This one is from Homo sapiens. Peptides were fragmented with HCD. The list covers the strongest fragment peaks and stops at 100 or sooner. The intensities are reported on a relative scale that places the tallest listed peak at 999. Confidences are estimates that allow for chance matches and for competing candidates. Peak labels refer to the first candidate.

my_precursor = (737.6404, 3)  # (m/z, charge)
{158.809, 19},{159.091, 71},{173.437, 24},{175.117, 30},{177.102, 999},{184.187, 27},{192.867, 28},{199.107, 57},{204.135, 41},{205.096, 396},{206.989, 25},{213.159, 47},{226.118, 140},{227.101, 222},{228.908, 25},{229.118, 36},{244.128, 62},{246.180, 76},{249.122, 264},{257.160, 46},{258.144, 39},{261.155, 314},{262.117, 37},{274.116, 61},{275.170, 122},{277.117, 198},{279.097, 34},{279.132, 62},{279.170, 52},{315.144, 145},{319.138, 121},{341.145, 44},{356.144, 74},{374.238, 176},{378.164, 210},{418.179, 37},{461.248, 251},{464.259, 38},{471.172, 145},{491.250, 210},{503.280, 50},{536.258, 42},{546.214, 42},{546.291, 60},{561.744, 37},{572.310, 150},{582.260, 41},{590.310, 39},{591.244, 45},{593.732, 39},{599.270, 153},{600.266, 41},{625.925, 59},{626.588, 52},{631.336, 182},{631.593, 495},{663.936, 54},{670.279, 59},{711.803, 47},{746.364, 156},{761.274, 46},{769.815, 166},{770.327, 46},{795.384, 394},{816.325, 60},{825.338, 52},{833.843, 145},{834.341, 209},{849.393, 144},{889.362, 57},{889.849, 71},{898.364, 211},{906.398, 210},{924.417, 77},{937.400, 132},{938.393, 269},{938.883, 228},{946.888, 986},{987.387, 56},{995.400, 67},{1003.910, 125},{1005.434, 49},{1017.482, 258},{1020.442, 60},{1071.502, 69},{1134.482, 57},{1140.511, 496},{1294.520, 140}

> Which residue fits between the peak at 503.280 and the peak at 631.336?
The gap comes to 128.056. The residue that fits is glutamine (Q), residue mass 128.059.

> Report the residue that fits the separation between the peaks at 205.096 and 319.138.
They sit 114.042 apart, and that matches asparagine (N) (residue mass 114.043).

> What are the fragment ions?
y2: 261.155
y3: 374.238
y4: 503.280
y5: 631.336
y6: 746.364
y7: 906.398
y8: 1020.442
y9: 1134.482
y10: 1294.520
y11^2: 711.803
y13^2: 833.843
y14^2: 898.364
y15^2: 946.888
y15^3: 631.593
y16^2: 1003.910
b2: 205.096
b3: 319.138
y2-NH3: 244.128
y7-NH3: 889.362
y13-NH3^2: 825.338
y14-NH3^2: 889.849
y16-NH3^2: 995.400
a2: 177.102
int PE-CO: 199.107
int PE: 227.101
int FN: 262.117
int NPE: 341.145
int PEE: 356.144
int PEED: 471.172
int PEEDK: 599.270
y13^2 13C: 834.341

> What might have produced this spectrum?
GFNPEEDKC(cam)NNC(cam)DQELNK
ID confidence: 0.99